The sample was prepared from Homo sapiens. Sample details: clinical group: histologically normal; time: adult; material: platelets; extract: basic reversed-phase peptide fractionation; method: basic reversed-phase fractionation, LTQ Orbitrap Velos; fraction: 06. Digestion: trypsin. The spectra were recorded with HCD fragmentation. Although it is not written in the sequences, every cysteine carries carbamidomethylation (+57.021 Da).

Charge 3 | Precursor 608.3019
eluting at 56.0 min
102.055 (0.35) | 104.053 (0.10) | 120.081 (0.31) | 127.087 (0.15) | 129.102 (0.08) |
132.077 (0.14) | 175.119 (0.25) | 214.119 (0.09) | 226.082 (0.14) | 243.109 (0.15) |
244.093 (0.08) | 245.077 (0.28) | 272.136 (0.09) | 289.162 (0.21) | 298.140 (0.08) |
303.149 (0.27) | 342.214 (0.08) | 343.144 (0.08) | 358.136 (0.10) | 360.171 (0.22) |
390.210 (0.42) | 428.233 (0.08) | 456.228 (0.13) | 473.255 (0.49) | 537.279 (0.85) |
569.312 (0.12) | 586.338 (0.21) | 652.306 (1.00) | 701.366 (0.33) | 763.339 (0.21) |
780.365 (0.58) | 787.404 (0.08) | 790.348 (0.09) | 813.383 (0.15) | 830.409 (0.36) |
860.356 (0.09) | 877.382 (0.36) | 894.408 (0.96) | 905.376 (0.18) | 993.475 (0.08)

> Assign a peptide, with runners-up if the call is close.
1. [Carbamyl]-MKGLIDEVNQDFTNR [firm, 99%]

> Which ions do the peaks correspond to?
y5 at 652.306, y7 at 894.408, y4 at 537.279, y6 at 780.365, b4 at 473.255, y3 at 390.210, y7-NH3 at 877.382, b7 at 830.409, imm. E at 102.055, b6 at 701.366, imm. F at 120.081, internal-DE at 245.077, b2 at 303.149, y1 at 175.119, b3 at 360.171, y6-NH3 at 763.339, y2 at 289.162, b5 at 586.338, b7-NH3 at 813.383, internal-NQ at 243.109, b4-NH3 at 456.228, b5-NH3 at 569.312, internal-NQD at 358.136, imm. M at 104.053, internal-VN at 214.119, y2-NH3 at 272.136, internal-QD at 244.093, y8 at 993.475, b3-NH3 at 343.144

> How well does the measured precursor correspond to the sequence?
Using the theoretical m/z of 608.2966, one obtains an error of +8.7 ppm.

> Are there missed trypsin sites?
1 in total, after K2.

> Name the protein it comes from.
Fibrinogen alpha chain (FGA, P02671), residues 70 to 84.